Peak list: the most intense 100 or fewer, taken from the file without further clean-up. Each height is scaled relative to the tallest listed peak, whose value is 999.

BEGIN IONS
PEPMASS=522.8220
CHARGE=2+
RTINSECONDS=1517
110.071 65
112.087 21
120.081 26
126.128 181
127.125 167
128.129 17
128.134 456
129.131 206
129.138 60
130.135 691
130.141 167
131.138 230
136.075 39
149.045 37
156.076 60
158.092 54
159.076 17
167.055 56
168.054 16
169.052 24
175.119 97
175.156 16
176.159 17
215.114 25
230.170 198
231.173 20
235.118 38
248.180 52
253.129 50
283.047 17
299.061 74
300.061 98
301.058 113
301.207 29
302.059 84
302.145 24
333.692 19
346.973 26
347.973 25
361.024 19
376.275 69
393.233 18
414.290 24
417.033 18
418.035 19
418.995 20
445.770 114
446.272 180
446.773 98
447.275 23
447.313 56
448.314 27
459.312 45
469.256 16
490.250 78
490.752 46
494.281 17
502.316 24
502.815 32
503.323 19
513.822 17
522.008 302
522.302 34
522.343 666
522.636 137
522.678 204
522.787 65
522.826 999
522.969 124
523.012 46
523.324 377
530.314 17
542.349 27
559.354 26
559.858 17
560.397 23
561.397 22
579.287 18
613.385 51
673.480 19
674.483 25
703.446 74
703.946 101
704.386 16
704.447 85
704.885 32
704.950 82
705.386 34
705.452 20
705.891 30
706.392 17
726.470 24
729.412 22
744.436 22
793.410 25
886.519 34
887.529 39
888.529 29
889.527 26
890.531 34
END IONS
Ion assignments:
  175.119 y1 +R
  744.436 y7
  301.207 b1 +[TMT6plex]-A
  414.290 b2 +L
  542.349 b3 +Q
  613.385 b4 +A
  726.470 b5 +L
  158.092 y1-NH3
  215.114 y2-NH3
  302.145 y3-NH3
  112.087 immonium R-NH3
  230.170 intact tag
  126.128 tag reporter
  127.125 tag reporter
  128.129 tag reporter
  128.134 tag reporter
  129.131 tag reporter
  129.138 tag reporter
  130.135 tag reporter
  130.141 tag reporter
  131.138 tag reporter
  231.173 intact tag isotope
Proposed peptide: [TMT6plex]-ALQALSGR
Confidence: 0.90
Molecular formula: C42[13C]4H82N13[15N]O13
Calculated monoisotopic mass: 1043.6290 Da
Share of listed intensity explained: 33%
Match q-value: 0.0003
Protein: Selenocysteine-specific elongation factor (selB, A0A6P1ZIN4)
Species: Oceanidesulfovibrio marinus
Neutral mass: 1043.629 Da
Order not fixed by the main ion series: S6-G7

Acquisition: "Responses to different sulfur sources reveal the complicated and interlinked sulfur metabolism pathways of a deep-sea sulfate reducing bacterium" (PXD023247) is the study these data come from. Sample source (organism): Oceanidesulfovibrio marinus. The sample: run type: fraction series; strain: CS1; material: cells. The protein sample was treated with trypsin for digestion. Note that the data were acquired on Q Exactive Plus with HCD fragmentation.